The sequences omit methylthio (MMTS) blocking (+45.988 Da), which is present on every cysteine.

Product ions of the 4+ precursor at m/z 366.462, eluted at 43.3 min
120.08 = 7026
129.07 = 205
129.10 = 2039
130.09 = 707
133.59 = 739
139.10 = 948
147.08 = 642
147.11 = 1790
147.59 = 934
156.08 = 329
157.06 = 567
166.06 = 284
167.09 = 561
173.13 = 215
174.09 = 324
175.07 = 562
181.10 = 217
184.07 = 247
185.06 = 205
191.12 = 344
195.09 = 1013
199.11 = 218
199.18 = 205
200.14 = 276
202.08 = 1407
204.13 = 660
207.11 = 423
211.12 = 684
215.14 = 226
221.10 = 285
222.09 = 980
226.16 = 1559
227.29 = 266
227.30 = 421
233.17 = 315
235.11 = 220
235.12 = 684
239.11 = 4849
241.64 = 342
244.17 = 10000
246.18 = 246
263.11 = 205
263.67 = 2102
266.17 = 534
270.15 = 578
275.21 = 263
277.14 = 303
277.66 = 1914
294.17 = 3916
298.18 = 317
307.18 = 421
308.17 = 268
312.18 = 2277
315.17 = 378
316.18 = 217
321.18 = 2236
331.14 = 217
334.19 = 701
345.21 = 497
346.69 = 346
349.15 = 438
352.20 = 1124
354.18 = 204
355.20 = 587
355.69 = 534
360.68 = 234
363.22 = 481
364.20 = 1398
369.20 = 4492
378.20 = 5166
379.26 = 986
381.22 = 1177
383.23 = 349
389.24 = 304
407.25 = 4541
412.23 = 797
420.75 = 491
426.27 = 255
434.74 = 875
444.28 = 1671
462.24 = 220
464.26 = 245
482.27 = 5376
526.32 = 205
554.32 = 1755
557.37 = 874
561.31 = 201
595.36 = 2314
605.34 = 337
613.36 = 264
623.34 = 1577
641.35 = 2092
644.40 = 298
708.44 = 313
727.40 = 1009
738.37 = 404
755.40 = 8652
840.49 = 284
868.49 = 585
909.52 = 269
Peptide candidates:
1. RHLFSNLITHPK [near certain]
Modifications: none; Chemical formula: C67H107N21O16; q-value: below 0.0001; Precursor neutral mass: 1461.819 Da
Peak assignments: y2 = 244.17, b6 = 755.40, Imm-F = 120.08, y4 = 482.27, b6^2 = 378.20, TH internal = 239.11, b3 = 407.25, b6-18^2 = 369.20, b2 = 294.17, y5 = 595.36, b5-18^2 = 312.18, b5^2 = 321.18, b5 = 641.35, y1-18 = 129.10, b4^2 = 277.66, y1 = 147.11, b4 = 554.32, b5-18 = 623.34, y2-18 = 226.16, SN internal = 202.08, y3 = 381.22, ITH internal = 352.20, a6 = 727.40, a3 = 379.26, b2^2 = 147.59, b7^2 = 434.74, y1-17 = 130.09, ITH-18 internal = 334.19, TH-28 internal = 211.12, HP internal = 235.12, b3^2 = 204.13, b7 = 868.49, a2 = 266.17, y3-18 = 363.22, FSN internal = 349.15, FS-28 internal = 207.11, b6-17 = 738.37, SNL internal = 315.17, y3^2 = 191.12, y4^2 = 241.64, SN-28 internal = 174.09, y5^2 = 298.18, y6 = 708.44, b3-18 = 389.24, b2-17 = 277.14, TH-18 internal = 221.10, a7 = 840.49, y8 = 909.52, a5 = 613.36, SN-18 internal = 184.07, y4-18 = 464.26, IT internal = 215.14, LFSN internal = 462.24, FS internal = 235.11, FSN-18 internal = 331.14, a4 = 526.32

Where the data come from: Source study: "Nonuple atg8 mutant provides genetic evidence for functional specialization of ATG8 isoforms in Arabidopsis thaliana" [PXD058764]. Sample from Arabidopsis thaliana. Seedlings in ½ MS or nitrogen-free ½ MS overnight, 50 µM biotin 1 h; streptavidin pull-down, on-bead trypsin digestion; nanoLC C18 120 min gradient, Orbitrap Exploris 480 DDA with FAIMS (CV −45/−60/−75 V). Conditions of this sample: strain: Col-0; material: seedlings, 7-day-old; extract: streptavidin pull-down of biotinylated proteins, on-bead trypsin digest. Digested with trypsin. The spectra come from Orbitrap Exploris 480, and fragmentation was by HCD.